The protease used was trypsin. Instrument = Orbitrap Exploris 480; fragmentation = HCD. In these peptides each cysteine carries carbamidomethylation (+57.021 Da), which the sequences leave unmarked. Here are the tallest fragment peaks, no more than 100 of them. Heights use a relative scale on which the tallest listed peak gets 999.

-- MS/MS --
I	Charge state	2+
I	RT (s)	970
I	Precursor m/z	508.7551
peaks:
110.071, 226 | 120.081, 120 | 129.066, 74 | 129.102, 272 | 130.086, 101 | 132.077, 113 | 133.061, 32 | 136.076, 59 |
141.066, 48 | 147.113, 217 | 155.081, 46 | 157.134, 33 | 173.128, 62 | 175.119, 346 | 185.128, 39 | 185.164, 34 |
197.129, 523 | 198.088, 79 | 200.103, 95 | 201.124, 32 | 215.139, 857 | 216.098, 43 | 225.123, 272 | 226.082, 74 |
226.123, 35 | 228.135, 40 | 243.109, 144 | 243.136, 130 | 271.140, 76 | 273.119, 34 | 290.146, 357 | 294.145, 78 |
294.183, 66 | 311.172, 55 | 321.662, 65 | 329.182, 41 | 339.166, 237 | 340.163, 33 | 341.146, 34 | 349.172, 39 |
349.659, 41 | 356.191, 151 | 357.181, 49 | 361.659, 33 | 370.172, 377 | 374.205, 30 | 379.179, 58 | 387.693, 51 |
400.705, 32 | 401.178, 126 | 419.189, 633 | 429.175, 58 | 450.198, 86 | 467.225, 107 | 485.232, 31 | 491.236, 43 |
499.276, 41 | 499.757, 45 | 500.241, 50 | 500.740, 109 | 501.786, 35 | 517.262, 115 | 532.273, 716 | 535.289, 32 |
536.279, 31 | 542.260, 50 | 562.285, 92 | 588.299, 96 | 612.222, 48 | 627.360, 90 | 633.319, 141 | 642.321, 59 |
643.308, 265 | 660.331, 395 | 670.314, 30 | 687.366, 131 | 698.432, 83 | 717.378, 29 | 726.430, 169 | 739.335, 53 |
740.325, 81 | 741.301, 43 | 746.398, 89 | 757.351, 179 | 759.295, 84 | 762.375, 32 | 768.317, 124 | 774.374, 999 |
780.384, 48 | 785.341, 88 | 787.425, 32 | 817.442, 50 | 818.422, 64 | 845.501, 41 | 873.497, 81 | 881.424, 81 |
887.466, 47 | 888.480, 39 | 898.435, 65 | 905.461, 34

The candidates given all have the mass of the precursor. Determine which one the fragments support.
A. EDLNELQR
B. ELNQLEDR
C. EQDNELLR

Choose B, ELNQLEDR.

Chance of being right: 99%
Peak identities: y6 774.374; a2 215.139; y4 532.273; y3 419.189; y5 660.331; y2 290.146; y1 175.119; b2-H2O 225.123; y5-NH3 643.308; b3-H2O 339.166; y6-NH3 757.351; internal LNQ 356.191; internal NQ 243.109; b2 243.136; y3-H2O 401.178; b4-H2O 467.225; y5-H2O^2+ 321.662; y5-H2O 642.321; y6-NH3^2+ 379.179; y6^2+ 387.693; p-NH3^2+ 500.241; b3 357.181; y7 887.466; a3 329.182; internal LN 228.135; y2-NH3 273.119; b4 485.232